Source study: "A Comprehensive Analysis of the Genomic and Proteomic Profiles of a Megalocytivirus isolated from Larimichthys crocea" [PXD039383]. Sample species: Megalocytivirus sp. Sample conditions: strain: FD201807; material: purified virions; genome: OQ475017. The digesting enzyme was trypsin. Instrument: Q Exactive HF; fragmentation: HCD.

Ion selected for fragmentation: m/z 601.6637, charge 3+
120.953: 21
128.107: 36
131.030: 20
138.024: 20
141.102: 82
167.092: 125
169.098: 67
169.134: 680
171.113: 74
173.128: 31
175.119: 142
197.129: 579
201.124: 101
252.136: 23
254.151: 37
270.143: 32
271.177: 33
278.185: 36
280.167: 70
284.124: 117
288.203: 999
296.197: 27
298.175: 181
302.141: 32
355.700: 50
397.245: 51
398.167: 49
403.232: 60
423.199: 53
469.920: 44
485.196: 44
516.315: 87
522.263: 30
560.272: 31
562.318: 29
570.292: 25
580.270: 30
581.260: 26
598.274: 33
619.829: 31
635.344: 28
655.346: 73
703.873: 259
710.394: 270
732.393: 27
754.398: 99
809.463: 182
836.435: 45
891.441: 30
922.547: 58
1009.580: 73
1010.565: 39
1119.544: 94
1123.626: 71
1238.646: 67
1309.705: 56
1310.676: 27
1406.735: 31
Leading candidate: VPVTPADNSLVH(+57.02)LDLR
How sure: fairly high, 90%
PTMs: carbamidomethylation on H12
Mass error: +0.3 ppm
Backbone bonds with an ion: 14 of 15
Protein match: Major capsid protein (A0A8A6RLW5)
Protein's organism: Megalocytivirus sp.
Precursor neutral mass: 1801.969 Da
Order taken from the database: V1-P2
Peak assignments: 141.10 int. PA-CO, 169.10 int. PA, 169.13 a2, 173.13 int. VT-CO, 175.12 y1, 197.13 b2, 201.12 int. VT, 252.14 int. TPA-H2O, 270.14 int. TPA, 271.18 y2-NH3, 278.19 b3-H2O, 280.17 int. PVT-H2O, 284.12 int. PAD, 288.20 y2, 296.20 b3, 298.18 int. PVT, 355.70 y5++, 397.25 b4, 398.17 int. PADN, 403.23 y3, 423.20 int. H(+57.02)LD, 485.20 int. PADNS, 516.32 y4, 562.32 y9++, 619.83 y10++, 655.35 y11++, 703.87 y12++, 710.39 y5, 754.40 y13++, 809.46 y6, 922.55 y7, 1009.58 y8, 1123.63 y9, 1238.65 y10, 1406.74 y12